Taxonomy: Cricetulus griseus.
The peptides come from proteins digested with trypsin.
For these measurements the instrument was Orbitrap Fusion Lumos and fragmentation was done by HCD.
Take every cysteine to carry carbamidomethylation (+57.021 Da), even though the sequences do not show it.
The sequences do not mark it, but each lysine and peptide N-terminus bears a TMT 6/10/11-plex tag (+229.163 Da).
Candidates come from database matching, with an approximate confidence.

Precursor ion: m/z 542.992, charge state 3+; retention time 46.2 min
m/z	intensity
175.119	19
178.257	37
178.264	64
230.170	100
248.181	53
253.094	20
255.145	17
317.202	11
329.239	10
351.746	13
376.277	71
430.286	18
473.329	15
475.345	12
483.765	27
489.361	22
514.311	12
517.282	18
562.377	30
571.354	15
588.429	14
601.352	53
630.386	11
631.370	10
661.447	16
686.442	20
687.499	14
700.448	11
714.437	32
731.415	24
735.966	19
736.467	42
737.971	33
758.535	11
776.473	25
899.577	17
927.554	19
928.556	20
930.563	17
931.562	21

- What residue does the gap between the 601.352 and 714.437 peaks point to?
  For a gap of 113.085, the match is leucine or isoleucine (L/I), with residue mass 113.084.

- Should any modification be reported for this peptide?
  No.

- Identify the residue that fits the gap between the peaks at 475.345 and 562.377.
  Spacing 87.032 -> serine (S), residue mass 87.032.

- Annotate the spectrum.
  y1 +K (376.277), y2 +V (475.345), y3 +S (562.377), y4 +V (661.447), y5 +D (776.473), b5 (601.352), b6 +L (714.437), b8(2+) +HD (483.765), a6 (686.442), cleaved tag (230.170)

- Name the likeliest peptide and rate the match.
  GSGIGLHDVSVK
Conf.: 99%
Likely also present: GTEITHAVVIK [z=3] - y2 (489.361), b3 (517.282), y3 (588.429), y4 (687.499), b5 (731.415), y5 (758.535)